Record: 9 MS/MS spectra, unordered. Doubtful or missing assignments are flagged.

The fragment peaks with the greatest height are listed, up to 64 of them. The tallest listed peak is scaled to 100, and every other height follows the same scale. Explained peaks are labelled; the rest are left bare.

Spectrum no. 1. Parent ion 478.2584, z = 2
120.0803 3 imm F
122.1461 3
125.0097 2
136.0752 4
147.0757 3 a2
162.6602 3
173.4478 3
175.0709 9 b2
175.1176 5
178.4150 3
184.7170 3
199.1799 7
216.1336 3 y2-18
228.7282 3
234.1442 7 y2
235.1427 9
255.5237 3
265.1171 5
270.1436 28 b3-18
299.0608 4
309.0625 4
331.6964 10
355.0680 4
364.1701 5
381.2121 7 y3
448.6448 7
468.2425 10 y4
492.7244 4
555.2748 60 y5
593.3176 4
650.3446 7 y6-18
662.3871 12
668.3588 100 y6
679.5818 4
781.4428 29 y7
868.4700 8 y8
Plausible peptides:
  SSLISSFSK | high
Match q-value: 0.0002

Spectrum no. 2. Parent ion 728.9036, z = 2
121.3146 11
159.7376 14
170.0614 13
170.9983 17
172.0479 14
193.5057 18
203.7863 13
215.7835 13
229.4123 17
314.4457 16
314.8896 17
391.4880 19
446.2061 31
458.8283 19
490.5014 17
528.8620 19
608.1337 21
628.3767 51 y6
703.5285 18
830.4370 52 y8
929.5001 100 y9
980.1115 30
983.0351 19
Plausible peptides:
  SLLDVVSDGSPLVR | low

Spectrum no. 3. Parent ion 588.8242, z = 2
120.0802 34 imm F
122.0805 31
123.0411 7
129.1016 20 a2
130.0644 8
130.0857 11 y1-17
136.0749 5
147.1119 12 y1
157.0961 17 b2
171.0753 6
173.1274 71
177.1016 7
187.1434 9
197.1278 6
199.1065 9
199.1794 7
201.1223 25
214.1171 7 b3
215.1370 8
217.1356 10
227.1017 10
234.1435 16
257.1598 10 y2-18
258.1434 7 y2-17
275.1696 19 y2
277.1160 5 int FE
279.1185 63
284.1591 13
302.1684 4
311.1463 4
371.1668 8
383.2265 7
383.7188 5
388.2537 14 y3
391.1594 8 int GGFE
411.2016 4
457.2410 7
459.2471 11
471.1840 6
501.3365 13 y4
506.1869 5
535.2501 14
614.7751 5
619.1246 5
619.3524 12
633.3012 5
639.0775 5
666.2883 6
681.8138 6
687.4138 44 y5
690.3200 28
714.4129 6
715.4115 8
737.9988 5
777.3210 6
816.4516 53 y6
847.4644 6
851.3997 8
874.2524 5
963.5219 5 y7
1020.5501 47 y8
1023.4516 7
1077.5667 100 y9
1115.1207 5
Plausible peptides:
  VGGFEWLIQK | high
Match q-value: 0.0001

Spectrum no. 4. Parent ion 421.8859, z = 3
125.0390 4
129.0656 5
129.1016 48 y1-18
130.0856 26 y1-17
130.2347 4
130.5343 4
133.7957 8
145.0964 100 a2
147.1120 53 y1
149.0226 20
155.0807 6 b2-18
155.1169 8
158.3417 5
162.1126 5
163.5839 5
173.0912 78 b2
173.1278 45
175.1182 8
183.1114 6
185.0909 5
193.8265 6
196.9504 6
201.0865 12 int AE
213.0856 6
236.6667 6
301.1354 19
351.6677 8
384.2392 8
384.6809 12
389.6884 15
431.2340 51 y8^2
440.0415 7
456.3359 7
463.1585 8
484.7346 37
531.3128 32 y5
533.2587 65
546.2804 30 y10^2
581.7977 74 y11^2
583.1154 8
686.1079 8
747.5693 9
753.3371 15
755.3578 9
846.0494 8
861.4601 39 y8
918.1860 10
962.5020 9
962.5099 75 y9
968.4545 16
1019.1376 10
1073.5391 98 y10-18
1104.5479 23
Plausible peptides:
  TAETSDKAEALK | high
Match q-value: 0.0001

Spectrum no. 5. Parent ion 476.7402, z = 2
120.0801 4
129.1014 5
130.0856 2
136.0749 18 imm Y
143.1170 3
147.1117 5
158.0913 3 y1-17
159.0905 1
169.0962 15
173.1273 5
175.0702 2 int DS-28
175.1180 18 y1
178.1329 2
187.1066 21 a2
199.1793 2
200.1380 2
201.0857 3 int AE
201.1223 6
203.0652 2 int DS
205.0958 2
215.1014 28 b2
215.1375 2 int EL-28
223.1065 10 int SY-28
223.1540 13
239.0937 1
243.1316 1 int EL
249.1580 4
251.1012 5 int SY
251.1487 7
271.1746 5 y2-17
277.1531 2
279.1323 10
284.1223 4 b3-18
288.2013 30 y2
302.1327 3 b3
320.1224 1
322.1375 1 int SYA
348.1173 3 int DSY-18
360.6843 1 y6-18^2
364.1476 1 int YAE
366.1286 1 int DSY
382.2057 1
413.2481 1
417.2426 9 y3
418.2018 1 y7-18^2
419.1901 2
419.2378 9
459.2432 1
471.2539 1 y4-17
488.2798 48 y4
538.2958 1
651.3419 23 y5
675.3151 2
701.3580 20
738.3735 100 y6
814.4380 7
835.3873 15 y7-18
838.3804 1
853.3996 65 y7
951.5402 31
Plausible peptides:
  VDSYAELR | high
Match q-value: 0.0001

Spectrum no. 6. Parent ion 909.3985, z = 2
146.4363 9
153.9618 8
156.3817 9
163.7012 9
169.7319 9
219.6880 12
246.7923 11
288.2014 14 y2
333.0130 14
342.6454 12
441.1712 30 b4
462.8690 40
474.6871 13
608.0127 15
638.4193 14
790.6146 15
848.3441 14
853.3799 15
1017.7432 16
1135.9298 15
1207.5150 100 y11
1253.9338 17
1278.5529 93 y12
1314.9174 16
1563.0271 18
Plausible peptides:
  NPNDVAGSSENSENDLR | fairly high
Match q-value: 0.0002

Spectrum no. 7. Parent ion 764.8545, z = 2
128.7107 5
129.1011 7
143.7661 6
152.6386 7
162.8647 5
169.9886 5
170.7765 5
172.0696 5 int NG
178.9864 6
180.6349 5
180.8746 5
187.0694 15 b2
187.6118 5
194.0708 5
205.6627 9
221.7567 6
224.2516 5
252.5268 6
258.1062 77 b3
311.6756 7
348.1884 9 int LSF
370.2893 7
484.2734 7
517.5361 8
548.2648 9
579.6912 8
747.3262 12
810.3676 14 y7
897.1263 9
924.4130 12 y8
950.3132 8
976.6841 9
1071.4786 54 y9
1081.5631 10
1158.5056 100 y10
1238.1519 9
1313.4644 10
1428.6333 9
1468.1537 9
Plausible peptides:
  DAALSFNGTQYEGR | fairly high
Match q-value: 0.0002

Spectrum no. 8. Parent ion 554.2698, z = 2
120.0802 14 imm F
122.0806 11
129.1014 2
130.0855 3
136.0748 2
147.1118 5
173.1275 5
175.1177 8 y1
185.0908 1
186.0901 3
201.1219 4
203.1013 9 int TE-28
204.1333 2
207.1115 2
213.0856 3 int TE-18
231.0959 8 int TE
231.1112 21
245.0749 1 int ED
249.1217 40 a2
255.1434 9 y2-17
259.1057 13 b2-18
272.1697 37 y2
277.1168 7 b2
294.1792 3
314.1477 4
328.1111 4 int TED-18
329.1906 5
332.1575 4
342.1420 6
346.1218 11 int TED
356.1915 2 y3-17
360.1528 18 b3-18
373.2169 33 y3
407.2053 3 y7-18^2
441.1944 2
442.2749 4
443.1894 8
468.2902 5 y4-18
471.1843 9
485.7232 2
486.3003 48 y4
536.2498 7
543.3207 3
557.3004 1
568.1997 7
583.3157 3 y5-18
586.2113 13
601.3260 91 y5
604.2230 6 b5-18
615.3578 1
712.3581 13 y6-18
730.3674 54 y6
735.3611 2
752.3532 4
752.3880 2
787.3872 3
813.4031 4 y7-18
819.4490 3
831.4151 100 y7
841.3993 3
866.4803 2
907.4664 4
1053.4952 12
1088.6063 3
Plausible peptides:
  EFTEDLTPR | high
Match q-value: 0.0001

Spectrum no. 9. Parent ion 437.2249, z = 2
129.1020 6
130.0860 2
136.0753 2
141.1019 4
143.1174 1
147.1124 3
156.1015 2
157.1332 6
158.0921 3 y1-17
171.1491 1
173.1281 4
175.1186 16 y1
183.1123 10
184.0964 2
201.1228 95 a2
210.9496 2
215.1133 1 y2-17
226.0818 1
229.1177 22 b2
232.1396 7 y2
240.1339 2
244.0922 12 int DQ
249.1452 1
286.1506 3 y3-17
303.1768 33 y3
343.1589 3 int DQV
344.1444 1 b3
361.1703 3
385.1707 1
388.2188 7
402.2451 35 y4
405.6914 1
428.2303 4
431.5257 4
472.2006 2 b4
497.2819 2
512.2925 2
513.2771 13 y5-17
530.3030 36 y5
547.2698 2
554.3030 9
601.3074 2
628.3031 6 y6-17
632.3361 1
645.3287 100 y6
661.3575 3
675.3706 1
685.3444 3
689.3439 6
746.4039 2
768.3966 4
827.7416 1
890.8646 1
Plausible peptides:
  DLDQVAGR | high
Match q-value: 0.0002

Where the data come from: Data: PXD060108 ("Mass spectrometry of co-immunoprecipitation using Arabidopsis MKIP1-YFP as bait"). The biological source of the sample is Arabidopsis thaliana. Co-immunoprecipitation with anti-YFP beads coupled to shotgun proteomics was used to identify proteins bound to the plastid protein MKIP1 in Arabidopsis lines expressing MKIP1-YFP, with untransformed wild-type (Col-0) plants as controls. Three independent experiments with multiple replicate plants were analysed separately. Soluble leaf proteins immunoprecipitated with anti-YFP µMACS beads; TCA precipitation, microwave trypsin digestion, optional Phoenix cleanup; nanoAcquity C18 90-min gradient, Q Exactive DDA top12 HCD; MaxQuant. Digested with trypsin. The instrument used was Q Exactive. The peak lists were processed by MaxQuant, which moves fragments of known charge to their 1+ m/z.